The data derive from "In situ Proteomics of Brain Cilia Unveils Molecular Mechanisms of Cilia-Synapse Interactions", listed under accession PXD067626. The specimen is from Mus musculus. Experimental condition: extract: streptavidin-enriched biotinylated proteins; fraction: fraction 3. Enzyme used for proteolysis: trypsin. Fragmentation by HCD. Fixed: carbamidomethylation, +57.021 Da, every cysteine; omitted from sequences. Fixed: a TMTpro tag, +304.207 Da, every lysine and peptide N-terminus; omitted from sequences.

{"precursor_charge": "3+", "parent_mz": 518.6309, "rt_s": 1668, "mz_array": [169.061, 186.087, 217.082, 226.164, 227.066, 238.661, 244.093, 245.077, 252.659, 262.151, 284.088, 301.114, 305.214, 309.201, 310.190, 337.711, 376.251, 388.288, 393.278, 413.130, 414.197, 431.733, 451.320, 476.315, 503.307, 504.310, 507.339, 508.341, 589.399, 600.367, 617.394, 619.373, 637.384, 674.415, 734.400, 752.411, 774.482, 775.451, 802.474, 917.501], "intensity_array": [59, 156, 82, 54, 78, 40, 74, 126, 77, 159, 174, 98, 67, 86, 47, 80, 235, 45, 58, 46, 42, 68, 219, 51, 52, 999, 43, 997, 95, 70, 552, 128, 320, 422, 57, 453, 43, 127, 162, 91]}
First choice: AQLGQDEGK
Match confidence: confident, 99%
Formula: C54[13C]14H114N14[15N]4O22 | Precursor mass error: +0.2 ppm | Intensity explained: 85% | Precursor neutral mass: 1552.871 Da | Residues the ladder does not order: none
Labelled peaks:
m/z 186.087: internal GQ
m/z 217.082: internal DE-CO
m/z 226.164: y1++
m/z 227.066: internal DE-H2O
m/z 244.093: internal QD
m/z 245.077: internal DE
m/z 301.114: internal GQD
m/z 305.214: whole tag
m/z 310.190: y3-H2O++
m/z 376.251: b1
m/z 414.197: internal LGQD
m/z 431.733: y5-H2O++
m/z 451.320: y1
m/z 476.315: a2
m/z 504.310: b2
m/z 508.341: y2
m/z 589.399: a3
m/z 600.367: b3-NH3
m/z 617.394: b3
m/z 619.373: y3-H2O
m/z 637.384: y3
m/z 674.415: b4
m/z 734.400: y4-H2O
m/z 752.411: y4
m/z 774.482: a5
m/z 802.474: b5
m/z 917.501: b6